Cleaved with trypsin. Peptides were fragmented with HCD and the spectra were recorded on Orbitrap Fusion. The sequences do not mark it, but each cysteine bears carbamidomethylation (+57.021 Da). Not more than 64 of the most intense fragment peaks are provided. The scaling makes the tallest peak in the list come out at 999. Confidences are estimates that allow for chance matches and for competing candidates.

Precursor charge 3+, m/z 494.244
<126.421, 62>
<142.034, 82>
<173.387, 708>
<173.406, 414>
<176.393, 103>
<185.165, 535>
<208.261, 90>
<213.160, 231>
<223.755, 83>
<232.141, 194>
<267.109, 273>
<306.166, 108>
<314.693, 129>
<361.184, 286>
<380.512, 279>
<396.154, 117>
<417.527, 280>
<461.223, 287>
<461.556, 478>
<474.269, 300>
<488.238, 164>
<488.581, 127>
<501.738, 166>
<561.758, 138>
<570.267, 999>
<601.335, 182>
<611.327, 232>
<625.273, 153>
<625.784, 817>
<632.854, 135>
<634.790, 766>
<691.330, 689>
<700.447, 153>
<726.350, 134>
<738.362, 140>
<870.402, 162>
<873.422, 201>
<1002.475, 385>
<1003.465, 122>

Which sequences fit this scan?
- VLQ(deam)HEFDHLEGR	very high

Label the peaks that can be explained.
185.165 [a2], 213.160 [b2], 232.141 [y2], 267.109 [internal-Q(deam)H], 306.166 [y5 2+], 361.184 [y3], 380.512 [y9 3+], 396.154 [internal-Q(deam)HE], 461.223 [y11 3+], 461.556 [y11 3+ 13C], 474.269 [y4], 488.238 [p-H2O 3+], 501.738 [y8 2+], 561.758 [y9-NH3 2+], 570.267 [y9 2+], 611.327 [y5], 625.784 [y10-H2O 2+], 634.790 [y10 2+], 691.330 [y11 2+], 726.350 [y6], 870.402 [b7], 873.422 [y7], 1002.475 [y8]